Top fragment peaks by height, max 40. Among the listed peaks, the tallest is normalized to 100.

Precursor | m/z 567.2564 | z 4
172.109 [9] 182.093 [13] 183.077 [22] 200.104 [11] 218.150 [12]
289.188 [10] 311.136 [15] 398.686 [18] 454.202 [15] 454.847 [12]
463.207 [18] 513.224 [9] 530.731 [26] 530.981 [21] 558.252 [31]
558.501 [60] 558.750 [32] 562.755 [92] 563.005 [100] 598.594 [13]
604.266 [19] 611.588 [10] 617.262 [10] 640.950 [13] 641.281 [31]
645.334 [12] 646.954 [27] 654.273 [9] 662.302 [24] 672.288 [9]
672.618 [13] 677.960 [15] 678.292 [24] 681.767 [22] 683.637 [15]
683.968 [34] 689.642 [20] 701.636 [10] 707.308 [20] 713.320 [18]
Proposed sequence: QAQQERDELQDEINNQAAK plus a calcium ion in place of two protons (+37.947 Da), site not determined (90%)
Source protein: Myosin-9 isoform X1 (myh9b, A0AC58J082); Position in protein: 1701-1719; Protein's organism: Danio rerio
Annotation: 172.109 a(2) | 182.093 b(2)-H2O | 183.077 b(2)-NH3 | 200.104 b(2) | 218.150 y(2) | 289.188 y(3) | 311.136 b(3)-NH3 | 454.202 y(8)-H2O^2 | 463.207 y(8)^2 | 562.755 precursor-H2O^4 | 563.005 precursor-NH3^4 | 604.266 y(15)^3 | 645.334 y(6) | 646.954 y(16)^3 | 662.302 b(11)-H2O^2 | 689.642 y(17)^3 | 713.320 y(18)^3

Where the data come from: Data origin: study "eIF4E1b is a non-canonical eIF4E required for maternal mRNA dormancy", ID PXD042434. This sample is of Danio rerio origin. The digesting enzyme was trypsin. MS/MS fragmentation: HCD.